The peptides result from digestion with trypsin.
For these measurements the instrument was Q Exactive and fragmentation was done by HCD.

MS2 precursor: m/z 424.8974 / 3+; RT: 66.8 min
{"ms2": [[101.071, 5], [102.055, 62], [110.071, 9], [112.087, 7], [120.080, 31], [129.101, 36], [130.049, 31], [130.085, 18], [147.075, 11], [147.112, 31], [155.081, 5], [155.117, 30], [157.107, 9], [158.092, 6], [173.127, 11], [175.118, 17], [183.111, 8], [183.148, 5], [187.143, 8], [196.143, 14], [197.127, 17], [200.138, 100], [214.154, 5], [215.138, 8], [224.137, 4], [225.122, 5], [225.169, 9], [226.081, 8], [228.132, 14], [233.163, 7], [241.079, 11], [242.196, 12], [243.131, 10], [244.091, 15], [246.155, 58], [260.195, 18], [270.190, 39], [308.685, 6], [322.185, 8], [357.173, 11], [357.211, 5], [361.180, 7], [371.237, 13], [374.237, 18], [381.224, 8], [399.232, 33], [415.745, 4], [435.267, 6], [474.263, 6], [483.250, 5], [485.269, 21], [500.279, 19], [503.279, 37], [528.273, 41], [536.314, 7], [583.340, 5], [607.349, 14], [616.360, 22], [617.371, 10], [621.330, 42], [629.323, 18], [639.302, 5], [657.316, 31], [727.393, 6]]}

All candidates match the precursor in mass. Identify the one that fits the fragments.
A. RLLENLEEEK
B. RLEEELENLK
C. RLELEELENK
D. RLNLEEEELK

It's B: RLEEELENLK. b and y ions matched to peaks: 2 for A, 10 for B, 4 for C and 3 for D.

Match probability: 0.99
Fragment assignments: immonium E 102.055; immonium R-17 112.087; y1-18 129.101; y1-17 130.085; y1 147.112; a2 242.196; y2 260.195; b2 270.190; y5(2+) 308.685; internal-LEN 357.173; y3-17 357.211; a3 371.237; y3 374.237; b3-18 381.224; b3 399.232; y4-18 485.269; a4 500.279; y4 503.279; b4 528.273; y5 616.360; a5 629.323; b5-18 639.302; b5 657.316; y6-18 727.393